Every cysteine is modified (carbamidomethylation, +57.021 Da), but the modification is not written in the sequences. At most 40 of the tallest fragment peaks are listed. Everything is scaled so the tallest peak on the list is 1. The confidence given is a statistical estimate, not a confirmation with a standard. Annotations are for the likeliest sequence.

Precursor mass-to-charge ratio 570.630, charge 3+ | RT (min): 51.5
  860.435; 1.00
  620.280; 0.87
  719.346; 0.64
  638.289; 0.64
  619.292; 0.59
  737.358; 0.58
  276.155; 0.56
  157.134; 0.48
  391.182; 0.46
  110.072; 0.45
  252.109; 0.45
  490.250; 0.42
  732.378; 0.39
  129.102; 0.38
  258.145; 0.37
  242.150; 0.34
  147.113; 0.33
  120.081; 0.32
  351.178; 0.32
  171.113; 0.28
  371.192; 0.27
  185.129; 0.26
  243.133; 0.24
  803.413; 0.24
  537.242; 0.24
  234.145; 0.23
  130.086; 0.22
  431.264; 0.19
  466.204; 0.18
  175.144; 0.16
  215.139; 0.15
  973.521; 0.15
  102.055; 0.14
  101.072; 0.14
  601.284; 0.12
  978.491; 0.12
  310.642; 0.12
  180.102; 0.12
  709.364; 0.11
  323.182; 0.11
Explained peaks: 147.11 is y1, 276.16 is y2, 391.18 is y3, 490.25 is y4, 619.29 is y5, 732.38 is y6, 803.41 is y7, 860.44 is y8, 973.52 is y9, 252.11 is b3, 351.18 is b4, 466.20 is b5, 537.24 is b6, 638.29 is b7, 737.36 is b8, 978.49 is b11, 129.10 is y1-H2O, 130.09 is y1-NH3, 258.15 is y2-H2O, 601.28 is y5-H2O, 620.28 is b7-H2O, 310.64 is b7-H2O^2, 719.35 is b8-H2O, 323.18 is a4, 709.36 is a8, 157.13 is int. AL-CO, 171.11 is int. LG, 185.13 is int. AL, 215.14 is int. LE-CO, 242.15 is int. LGA, 243.13 is int. LE, 371.19 is int. GALE, 102.06 is imm. E, 110.07 is imm. H
Likeliest peptide: GGHVDATVLGALEVDEK - 99%
Elemental formula: C73H120N20O27; Bonds covered: 14 of 16; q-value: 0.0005

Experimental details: Proteolytic enzyme: trypsin. Fragment spectra were generated by HCD and measured on Q Exactive HF.